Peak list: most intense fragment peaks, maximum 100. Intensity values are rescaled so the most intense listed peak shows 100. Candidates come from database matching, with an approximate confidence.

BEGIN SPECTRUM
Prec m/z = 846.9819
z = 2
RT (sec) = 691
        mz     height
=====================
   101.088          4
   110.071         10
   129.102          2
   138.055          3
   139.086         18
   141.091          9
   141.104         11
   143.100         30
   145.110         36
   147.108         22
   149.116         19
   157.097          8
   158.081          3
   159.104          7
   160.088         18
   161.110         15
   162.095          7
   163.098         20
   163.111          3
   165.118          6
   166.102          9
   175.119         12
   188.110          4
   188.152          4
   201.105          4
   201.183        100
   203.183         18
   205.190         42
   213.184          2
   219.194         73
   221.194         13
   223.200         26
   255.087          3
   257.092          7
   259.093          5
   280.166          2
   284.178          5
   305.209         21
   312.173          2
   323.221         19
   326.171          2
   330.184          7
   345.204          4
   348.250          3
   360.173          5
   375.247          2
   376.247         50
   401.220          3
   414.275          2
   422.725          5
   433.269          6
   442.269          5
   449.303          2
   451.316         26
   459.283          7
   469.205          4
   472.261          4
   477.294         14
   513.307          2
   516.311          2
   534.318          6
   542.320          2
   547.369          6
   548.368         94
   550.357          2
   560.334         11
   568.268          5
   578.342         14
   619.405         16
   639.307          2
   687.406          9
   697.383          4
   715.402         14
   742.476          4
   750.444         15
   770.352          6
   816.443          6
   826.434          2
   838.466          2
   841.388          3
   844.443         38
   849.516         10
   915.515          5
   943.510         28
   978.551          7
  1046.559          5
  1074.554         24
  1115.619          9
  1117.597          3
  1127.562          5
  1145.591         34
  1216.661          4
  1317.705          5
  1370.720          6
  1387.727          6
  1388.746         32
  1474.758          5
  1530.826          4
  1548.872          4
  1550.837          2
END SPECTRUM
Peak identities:
  451.316 y1
  548.368 y2
  619.405 y3
  750.444 y4
  849.516 y5
  978.551 y6
  1115.619 y7
  1216.661 y8
  1317.705 y9
  376.247 b1
  477.294 b2
  578.342 b3
  715.402 b4
  844.443 b5
  422.725 b5++
  943.510 b6
  472.261 b6++
  1074.554 b7
  1145.591 b8
  459.283 b2-H2O
  560.334 b3-H2O
  697.383 b4-H2O
  826.434 b5-H2O
  1127.562 b8-H2O
  348.250 a1
  449.303 a2
  687.406 a4
  816.443 a5
  915.515 a6
  1046.559 a7
  1117.597 a8
  838.466 precursor-NH3++
  469.205 int. TTHE
  110.071 immonium H
  305.209 whole tag
Proposed peptide: [iTRAQ8plex]-ATTHEVMAPK[iTRAQ8plex]
Confidence: very strong, 99%
Modifications: an iTRAQ 8-plex tag on the N-terminus and an iTRAQ 8-plex tag on K10
Chemical formula: C60[13C]14H125N19[15N]2O21S
From protein: ENTH domain-containing protein (A0A3Q1GQB3)
Location: 29-38
Precursor neutral mass: 1691.949 Da

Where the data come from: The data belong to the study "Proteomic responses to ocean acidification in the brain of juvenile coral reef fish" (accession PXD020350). Derived from Acanthochromis polyacanthus. Sample conditions: material: whole brain; time: juvenile, 5 weeks old; extract: protein, tryptic peptides, SCX fractionated; mixed channels: control and elevated CO2 (short-term, long-term, inter-generational) for sensitive and tolerant parental phenotypes. Protein digestion was performed with trypsin. The mass spectrometer was Q Exactive HF.